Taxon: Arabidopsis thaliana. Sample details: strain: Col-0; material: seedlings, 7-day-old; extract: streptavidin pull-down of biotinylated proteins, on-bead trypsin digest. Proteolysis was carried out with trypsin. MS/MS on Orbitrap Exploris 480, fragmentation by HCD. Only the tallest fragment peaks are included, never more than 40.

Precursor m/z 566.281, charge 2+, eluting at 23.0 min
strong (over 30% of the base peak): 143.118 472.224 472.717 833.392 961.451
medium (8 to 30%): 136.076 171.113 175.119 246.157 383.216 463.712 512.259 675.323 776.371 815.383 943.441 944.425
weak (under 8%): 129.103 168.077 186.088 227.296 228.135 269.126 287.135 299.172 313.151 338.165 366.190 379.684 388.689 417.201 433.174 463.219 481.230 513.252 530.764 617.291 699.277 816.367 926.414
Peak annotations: 136.076 imm Y | 143.118 a2 | 171.113 b2 | 175.119 y1 | 186.088 QG internal | 228.135 VQ internal | 246.157 y2 | 269.126 QGT-H2O internal | 287.135 QGT internal | 299.172 b3 | 338.165 y5++ | 366.190 y3-NH3 | 379.684 y6-H2O++ | 383.216 y3 | 388.689 y6++ | 417.201 y7++ | 472.224 y8-H2O++ | 472.717 y8-NH3++ | 481.230 y8++ | 512.259 y4 | 530.764 y9++ | 675.323 y5 | 776.371 y6 | 815.383 y7-H2O | 816.367 y7-NH3 | 833.392 y7 | 943.441 y8-H2O | 944.425 y8-NH3 | 961.451 y8
Candidates:
  AVQGTYEHAR (0.99)
Molecular formula: C48H74N16O16 | Intensity explained: 92% | Bonds covered: 9 of 9 | Precursor neutral mass: 1130.547 Da